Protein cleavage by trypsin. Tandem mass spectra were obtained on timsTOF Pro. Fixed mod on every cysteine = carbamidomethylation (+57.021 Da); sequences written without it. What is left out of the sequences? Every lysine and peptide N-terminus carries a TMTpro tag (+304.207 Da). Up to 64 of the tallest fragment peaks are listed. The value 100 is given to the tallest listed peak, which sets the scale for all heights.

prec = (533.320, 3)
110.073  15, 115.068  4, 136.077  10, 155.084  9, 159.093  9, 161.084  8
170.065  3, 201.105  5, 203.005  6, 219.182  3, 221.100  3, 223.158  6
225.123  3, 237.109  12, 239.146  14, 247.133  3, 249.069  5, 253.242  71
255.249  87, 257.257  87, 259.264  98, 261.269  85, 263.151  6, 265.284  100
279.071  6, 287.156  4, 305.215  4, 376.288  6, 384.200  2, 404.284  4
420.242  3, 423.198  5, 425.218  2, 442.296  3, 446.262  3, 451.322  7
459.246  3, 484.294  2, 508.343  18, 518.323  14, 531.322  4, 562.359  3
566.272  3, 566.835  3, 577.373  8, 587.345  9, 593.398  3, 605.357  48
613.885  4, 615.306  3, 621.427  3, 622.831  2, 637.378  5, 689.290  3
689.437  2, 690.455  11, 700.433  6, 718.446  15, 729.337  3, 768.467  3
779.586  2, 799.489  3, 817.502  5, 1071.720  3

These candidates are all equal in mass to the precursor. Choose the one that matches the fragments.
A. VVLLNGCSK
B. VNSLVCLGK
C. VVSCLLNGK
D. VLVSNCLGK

VNSLVCLGK, listed as B.

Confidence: 0.99
Assigned peaks:
305.215 cleaved tag
376.288 a1
404.284 b1
451.322 y1
508.343 y2
518.323 b2
577.373 a3
587.345 b3-H2O
605.357 b3
621.427 y3
700.433 b4-H2O
718.446 b4
799.489 b5-H2O
817.502 b5